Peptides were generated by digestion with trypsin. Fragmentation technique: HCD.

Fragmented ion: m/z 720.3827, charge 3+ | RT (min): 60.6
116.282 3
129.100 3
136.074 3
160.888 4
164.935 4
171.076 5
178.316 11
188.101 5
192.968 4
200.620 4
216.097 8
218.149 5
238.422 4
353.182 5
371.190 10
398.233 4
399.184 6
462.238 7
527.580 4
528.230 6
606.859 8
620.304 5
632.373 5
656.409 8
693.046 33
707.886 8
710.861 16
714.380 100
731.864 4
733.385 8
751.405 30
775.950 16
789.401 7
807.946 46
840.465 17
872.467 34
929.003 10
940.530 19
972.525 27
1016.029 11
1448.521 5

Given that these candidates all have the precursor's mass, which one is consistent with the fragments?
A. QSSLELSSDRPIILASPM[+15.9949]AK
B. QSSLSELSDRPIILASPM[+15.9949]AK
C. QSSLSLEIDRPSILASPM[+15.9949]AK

Answer A: QSSLELSSDRPIILASPM[+15.9949]AK. The counts of b and y ions that match are 13 for A, 11 for B and 10 for C.

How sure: confident, 99%
Peak labels: y1-H2O at 129.100, a2 at 188.101, b2 at 216.097, y2 at 218.149, b4-NH3 at 399.184, y4 at 462.238, b5-NH3 at 528.230, y11^2 at 606.859, y6 at 620.304, y13^2 at 707.886, p-H2O^3 at 714.380, y7 at 733.385, y14^2 at 751.405, y15-CH4SO^2 at 775.950, y15^2 at 807.946, y16-CH4SO^2 at 840.465, y16^2 at 872.467, y17^2 at 929.003, y18-CH4SO^2 at 940.530, y18^2 at 972.525, y19^2 at 1016.029